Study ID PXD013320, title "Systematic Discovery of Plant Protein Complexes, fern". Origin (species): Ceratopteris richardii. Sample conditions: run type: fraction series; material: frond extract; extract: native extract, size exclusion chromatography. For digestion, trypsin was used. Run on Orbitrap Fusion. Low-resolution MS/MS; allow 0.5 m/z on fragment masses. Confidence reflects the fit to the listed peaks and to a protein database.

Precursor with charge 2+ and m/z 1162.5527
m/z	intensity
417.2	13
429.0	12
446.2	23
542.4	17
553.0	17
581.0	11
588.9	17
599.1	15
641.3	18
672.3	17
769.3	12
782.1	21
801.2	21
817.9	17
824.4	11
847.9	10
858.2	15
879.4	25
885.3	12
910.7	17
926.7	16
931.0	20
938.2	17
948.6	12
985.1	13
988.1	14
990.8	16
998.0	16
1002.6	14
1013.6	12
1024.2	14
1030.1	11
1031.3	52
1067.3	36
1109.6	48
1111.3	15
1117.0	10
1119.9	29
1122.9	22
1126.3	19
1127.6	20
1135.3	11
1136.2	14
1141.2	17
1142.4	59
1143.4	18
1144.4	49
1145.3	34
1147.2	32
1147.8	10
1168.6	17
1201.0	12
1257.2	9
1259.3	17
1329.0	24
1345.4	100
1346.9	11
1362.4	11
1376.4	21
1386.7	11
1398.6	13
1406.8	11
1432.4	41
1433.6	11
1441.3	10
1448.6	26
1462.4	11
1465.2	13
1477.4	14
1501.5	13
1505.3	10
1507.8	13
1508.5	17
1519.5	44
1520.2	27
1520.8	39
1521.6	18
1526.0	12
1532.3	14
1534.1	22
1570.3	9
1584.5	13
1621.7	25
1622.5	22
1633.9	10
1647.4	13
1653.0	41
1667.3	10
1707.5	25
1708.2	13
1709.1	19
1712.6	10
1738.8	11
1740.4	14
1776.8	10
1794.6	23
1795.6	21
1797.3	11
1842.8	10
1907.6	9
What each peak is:
- 429.0: y(4)-NH3
- 446.2: y(4)
- 588.9: a(6)
- 599.1: b(6)-H2O
- 672.3: y(6)
- 801.2: y(7)
- 1031.3: y(9)
- 1142.4: y(10)-NH3
- 1143.4: y(10)-NH3 iso1
- 1147.2: b(12)-H2O
- 1345.4: y(12)
- 1376.4: b(14)-H2O
- 1432.4: y(13)
- 1433.6: y(13) iso1
- 1501.5: y(14)-H2O
- 1505.3: b(15)-H2O
- 1519.5: y(14)
- 1707.5: y(16)
- 1794.6: y(17)
- 1795.6: y(17) iso1
Peptide candidates:
1. PSTDESSTSSSVQTEELLADLK (90%)
PTMs: none | Elemental formula: C95H158N24O43 | Monoisotopic mass: 2323.0915 Da | Explained intensity: 30% | Backbone bonds with an ion: 9 of 21 | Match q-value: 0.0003 | Source protein: Cyanobacterial aminoacyl-tRNA synthetase CAAD domain-containing protein (KP509_30G007200, A0A8T2R1B7) | Location: 61-82 | Species: Ceratopteris richardii | Measured neutral mass: 2323.091 Da